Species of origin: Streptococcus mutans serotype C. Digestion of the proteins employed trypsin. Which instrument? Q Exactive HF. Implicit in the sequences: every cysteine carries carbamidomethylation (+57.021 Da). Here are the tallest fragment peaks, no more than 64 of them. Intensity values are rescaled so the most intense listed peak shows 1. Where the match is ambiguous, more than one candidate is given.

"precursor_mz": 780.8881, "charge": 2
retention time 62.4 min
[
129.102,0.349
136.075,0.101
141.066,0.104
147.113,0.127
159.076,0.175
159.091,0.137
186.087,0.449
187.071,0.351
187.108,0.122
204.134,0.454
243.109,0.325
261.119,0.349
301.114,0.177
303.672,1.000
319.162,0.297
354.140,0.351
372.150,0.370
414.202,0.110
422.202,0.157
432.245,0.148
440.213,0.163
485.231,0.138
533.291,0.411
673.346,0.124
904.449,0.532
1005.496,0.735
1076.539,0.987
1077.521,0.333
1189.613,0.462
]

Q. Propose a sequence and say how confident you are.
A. ADGQLATGWQTIDGK
Assignment confidence: 99%

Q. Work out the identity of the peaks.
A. 147.113 is y_1 +K, 204.134 is y_2 +G, 319.162 is y_3 +D, 432.245 is y_4 +I, 533.291 is y_5 +T, 904.449 is y_8 +GWQ, 1005.496 is y_9 +T, 1076.539 is y_10 +A, 1189.613 is y_11 +L, 187.071 is b_2 +AD, 372.150 is b_4 +GQ, 485.231 is b_5 +L, 129.102 is y_1-H2O, 187.108 is y_2-NH3, 354.140 is b_4-H2O, 159.076 is a_2, 186.087 is int(GQ), 301.114 is int(DGQ), 159.091 is immonium W

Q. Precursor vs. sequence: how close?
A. m/z (calc) = 780.8863; error = +2.3 ppm.

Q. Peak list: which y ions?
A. y1, y2, y3, y4, y5, y8, y9, y10 and y11.